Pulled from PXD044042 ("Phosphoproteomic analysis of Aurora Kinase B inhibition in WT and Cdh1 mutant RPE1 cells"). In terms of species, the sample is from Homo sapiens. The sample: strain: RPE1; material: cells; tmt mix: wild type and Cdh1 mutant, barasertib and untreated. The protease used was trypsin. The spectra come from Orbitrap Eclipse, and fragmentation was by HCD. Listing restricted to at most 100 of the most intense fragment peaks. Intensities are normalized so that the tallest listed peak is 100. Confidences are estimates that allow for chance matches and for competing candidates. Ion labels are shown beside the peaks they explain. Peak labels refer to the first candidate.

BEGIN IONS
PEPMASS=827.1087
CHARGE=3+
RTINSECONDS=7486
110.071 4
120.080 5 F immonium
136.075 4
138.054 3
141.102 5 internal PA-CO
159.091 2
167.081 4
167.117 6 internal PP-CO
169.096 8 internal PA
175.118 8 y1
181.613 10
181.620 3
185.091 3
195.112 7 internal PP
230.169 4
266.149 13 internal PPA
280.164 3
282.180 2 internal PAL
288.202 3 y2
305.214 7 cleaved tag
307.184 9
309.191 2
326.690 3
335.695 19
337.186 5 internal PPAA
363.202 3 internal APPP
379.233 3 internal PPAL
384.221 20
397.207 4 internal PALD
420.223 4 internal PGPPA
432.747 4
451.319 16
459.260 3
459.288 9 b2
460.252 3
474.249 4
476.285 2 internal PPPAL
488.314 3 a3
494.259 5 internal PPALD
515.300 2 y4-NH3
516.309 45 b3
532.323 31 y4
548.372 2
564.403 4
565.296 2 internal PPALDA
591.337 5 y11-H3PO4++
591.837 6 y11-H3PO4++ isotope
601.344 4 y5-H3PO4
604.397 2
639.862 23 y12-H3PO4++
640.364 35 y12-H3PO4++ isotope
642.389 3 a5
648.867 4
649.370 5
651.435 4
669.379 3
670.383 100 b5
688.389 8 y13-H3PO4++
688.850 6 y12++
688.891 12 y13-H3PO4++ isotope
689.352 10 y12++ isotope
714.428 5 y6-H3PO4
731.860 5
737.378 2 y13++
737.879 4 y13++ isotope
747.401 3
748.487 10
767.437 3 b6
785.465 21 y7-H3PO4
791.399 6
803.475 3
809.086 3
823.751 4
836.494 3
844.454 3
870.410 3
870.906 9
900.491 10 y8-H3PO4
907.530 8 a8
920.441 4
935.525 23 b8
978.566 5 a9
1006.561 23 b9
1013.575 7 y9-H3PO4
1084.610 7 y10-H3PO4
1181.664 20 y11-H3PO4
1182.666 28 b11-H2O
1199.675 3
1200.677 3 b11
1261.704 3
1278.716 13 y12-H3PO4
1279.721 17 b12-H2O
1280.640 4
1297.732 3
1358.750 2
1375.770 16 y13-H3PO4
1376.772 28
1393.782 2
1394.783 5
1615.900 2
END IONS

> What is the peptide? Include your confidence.
[TMTpro]-PGGPGPPAAPPPALDALS[Phospho]PFLR
Posterior probability: 0.99

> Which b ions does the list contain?
b2, b3, b5, b6, b8, b9 and b11.

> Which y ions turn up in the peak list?
y1, y2, y4, y12 and y13.

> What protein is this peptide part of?
Nck-associated protein 5-like (NCKAP5L, Q9HCH0), residues 164 to 185.